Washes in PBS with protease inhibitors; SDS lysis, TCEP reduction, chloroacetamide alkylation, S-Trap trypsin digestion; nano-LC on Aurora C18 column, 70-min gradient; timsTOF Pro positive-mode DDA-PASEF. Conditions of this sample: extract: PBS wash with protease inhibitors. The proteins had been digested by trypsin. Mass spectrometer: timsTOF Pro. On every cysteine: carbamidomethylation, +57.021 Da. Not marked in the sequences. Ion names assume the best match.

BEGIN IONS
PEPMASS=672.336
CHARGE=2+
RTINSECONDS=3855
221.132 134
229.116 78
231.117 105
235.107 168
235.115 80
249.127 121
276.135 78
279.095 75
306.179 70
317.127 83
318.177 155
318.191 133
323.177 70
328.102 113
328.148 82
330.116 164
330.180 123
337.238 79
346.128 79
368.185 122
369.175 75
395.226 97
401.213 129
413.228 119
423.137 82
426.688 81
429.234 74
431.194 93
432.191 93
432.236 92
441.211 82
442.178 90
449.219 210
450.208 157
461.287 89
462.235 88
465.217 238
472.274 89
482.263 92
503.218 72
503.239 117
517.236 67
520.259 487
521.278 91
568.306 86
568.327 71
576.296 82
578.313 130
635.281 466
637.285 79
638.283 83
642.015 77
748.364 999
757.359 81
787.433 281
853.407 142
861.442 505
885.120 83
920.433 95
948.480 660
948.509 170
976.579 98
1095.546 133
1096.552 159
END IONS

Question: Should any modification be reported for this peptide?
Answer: No reportable modification.

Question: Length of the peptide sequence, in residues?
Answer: 12 amino acid residues.

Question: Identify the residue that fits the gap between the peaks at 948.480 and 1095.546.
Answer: Subtraction gives 147.066, which matches the residue mass of phenylalanine (F) (147.068).

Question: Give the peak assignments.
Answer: 318.177 is y3 +NGK, 449.219 is y4 +M, 520.259 is y5 +A, 635.281 is y6 +D, 748.364 is y7 +L, 861.442 is y8 +L, 948.480 is y9 +S, 1095.546 is y10 +F, 249.127 is b2 +FT, 432.191 is y4-NH3, 231.117 is b2-H2O, 465.217 is b4-H2O, 221.132 is a2, 229.116 is int. LD, 235.107 is int. FS, 317.127 is int. AMN, 429.234 is int. SLLD, 431.194 is int. LDAM, 1096.552 is y10 isotope

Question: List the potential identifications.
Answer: FTFSLLDAMNGK
Assignment confidence: 0.99
Next best: none in contention

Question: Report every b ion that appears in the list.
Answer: b2.

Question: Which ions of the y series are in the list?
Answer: y3, y4, y5, y6, y7, y8, y9 and y10.

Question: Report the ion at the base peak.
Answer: The peak at m/z 748.364 is assigned to y7, which represents the last 7 residues (LDAMNGK), charge 1+.